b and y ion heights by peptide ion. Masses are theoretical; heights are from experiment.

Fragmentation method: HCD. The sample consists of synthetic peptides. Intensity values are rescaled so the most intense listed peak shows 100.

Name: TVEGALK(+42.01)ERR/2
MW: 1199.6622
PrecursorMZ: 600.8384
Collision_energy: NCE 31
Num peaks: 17
175.119 39 y1
201.123 46 b2
330.166 4 b3
331.220 53 y2
387.187 4 b4
436.259 100 y7++
458.225 4 b5
500.780 31 y8++
550.315 15 y9++
571.309 5 b6
630.368 4 y4
741.414 3 b7
743.452 4 y5
870.457 5 b8
871.511 5 y7
1000.553 27 y8
1026.558 18 b9

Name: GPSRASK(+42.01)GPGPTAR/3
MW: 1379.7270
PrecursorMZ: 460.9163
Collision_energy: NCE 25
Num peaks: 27
155.081 10 b2
175.119 3 y1
222.632 14 y4++
246.156 1 y2
251.143 2 y5++
299.669 100 y6++
328.180 34 y7++
347.204 4 y3
363.698 27 b7++
392.209 36 b8++
398.215 5 b4
413.233 7 y8++
440.735 11 b9++
444.257 68 y4
456.749 2 y9++
469.252 26 b5
501.278 44 y5
556.284 8 b6
568.296 2 b12++
570.318 3 y11++
598.331 79 y6
613.834 42 y12++
655.352 59 y7
726.389 27 b7
783.411 61 b8
825.458 2 y8
937.485 5 b10

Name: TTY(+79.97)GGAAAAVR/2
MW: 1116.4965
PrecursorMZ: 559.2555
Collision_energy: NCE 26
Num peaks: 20
203.103 44 b2
274.187 5 y2
345.224 12 y3
416.262 15 y4
446.132 10 b3
458.208 4 y9++
487.299 19 y5
503.154 7 b4
508.732 54 y10++
558.336 10 y6
560.175 2 b5
615.357 17 y7
631.212 2 b6
672.379 53 y8
702.249 2 b7
773.287 2 b8
844.324 2 b9
915.408 100 y9
943.392 1 b10
1016.456 4 y10

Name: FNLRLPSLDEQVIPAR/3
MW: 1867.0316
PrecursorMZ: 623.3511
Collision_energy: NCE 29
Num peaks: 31
172.108 5 y3++
175.119 14 y1
228.650 3 y4++
246.156 1 y2
262.119 16 b2
343.209 94 y3
375.203 3 b3
414.740 4 b7++
456.293 100 y4
471.282 3 b8++
520.790 3 y9++
528.795 19 b9++
531.304 13 b4
555.361 84 y5
593.317 31 b10++
612.833 4 y11++
644.388 26 b5
657.346 26 b11++
683.420 38 y6
706.880 10 b12++
747.425 6 y13++
803.967 12 y14++
812.462 17 y7
828.473 23 b7
860.989 5 y15++
927.489 17 y8
941.557 27 b8
1056.584 38 b9
1185.626 23 b10
1313.685 16 b11
1412.753 5 b12

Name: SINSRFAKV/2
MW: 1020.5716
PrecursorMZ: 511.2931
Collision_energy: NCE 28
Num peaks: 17
118.086 6 y1
201.123 46 b2
246.181 24 y2
315.166 6 b3
317.218 4 y3
388.706 1 b7++
411.235 24 y7++
452.754 15 b8++
464.287 3 y4
467.777 12 y8++
558.299 9 b5
620.388 4 y5
705.368 34 b6
707.420 18 y6
776.405 68 b7
821.463 100 y7
904.500 13 b8

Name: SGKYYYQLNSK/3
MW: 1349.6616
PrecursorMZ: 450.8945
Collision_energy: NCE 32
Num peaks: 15
137.081 18 b3++
145.061 8 b2
147.113 18 y1
234.145 58 y2
273.156 16 b3
348.188 66 y3
436.219 58 b4
461.272 89 y4
589.330 37 y5
599.282 100 b5
752.394 16 y6
762.346 24 b6
890.404 5 b7
915.457 5 y7
1078.520 5 y8

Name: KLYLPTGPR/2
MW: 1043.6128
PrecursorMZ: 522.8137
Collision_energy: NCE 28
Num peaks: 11
175.119 2 y1
242.186 12 b2
329.193 1 y3
387.231 2 b7++
405.250 7 b3
430.241 2 y4
518.334 17 b4
527.294 72 y5
640.378 26 y6
803.441 100 y7
916.525 52 y8

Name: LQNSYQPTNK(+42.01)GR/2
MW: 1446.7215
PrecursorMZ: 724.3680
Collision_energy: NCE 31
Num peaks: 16
175.119 2 y1
232.140 5 y2
242.150 25 b2
356.193 6 b3
357.698 1 y6++
402.246 3 y3
443.225 4 b4
516.289 3 y4
606.288 4 b5
617.337 3 y5
714.389 100 y6
734.347 2 b6
842.448 27 y7
1005.511 20 y8
1092.543 17 y9
1206.586 40 y10

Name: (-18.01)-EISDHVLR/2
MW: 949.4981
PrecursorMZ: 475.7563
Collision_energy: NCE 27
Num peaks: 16
175.119 63 y1
225.123 12 b2
262.669 92 y4++
288.203 88 y2
312.155 10 b3
320.182 33 y5++
363.698 100 y6++
387.271 65 y3
420.240 4 y7++
427.182 2 b4
524.330 23 y4
564.241 24 b5
639.357 7 y5
663.310 12 b6
726.389 12 y6
776.394 7 b7